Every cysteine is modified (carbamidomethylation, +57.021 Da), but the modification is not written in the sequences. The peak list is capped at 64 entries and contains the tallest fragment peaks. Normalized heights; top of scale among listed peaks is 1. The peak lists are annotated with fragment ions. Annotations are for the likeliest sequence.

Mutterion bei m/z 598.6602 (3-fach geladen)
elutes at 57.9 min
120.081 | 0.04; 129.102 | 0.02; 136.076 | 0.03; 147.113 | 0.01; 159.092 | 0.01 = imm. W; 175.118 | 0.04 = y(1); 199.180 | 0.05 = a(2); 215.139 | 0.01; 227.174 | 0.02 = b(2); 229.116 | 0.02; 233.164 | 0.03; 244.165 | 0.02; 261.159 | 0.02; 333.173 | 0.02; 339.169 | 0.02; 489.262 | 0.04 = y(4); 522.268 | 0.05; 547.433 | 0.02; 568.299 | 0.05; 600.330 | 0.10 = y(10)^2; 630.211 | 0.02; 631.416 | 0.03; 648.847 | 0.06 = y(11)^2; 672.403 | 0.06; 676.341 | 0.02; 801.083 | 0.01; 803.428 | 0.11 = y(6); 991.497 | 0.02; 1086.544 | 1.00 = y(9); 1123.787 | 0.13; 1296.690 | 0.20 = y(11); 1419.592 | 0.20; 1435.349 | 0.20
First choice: LLAAEPLPADKWAGWR, 90%
Mods: none; Elemental formula: C85H128N22O21; Precursor error: -2.0 ppm; Share of listed intensity explained: 61%; Bonds covered: 7 of 15; Observed mass: 1792.959 Da; Stretches of unproven order: A3-E5, P8-D10, K11-W12, A13-W15

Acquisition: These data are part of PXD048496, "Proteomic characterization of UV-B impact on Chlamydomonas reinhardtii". Biological source: Chlamydomonas reinhardtii. Recorded for this sample: material: cells, membrane-enriched pellet; treatment: UV-B; time: 16 h; medium: High Salt Medium. Enzyme: trypsin. Acquisition instrument: Q Exactive HF.